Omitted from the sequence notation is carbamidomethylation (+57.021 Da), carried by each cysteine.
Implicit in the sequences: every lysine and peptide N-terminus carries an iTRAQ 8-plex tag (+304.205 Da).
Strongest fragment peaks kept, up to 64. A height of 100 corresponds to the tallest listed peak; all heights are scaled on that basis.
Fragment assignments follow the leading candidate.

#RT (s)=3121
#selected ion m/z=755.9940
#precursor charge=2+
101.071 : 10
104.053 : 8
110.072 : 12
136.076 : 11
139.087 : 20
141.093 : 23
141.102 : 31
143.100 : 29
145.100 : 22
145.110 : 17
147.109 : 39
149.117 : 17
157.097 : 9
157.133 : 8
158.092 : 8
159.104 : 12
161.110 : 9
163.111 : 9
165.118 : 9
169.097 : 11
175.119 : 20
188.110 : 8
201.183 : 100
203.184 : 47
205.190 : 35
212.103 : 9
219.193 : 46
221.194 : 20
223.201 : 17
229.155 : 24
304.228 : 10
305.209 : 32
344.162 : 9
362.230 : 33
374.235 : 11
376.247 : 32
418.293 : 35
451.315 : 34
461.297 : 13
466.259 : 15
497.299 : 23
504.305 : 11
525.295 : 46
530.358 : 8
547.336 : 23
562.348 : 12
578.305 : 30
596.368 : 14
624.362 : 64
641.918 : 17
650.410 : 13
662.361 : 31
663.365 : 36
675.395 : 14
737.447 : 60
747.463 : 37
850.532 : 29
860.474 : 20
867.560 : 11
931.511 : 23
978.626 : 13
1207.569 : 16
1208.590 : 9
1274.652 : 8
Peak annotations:
mz,ion
136.076,Imm-Y
229.155,y2
305.209,tag ion
362.230,b1
497.299,a2
525.295,b2
596.368,a3
624.362,b3
641.918,b6++
737.447,b4
850.532,b5
Top hit: GYVIIKPL (98%)
Modified residues: only the fixed ones; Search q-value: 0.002; Organism: Homo sapiens; Precursor neutral mass: 1509.973 Da; Order not shown by the fragments: P7-L8

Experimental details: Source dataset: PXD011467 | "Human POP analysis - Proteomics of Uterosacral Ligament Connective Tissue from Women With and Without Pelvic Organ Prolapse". The sample was sourced from Homo sapiens. Conditions of this sample: material: uterosacral ligament connective tissue. The protein sample was treated with trypsin for digestion. The measurements were made on Q Exactive.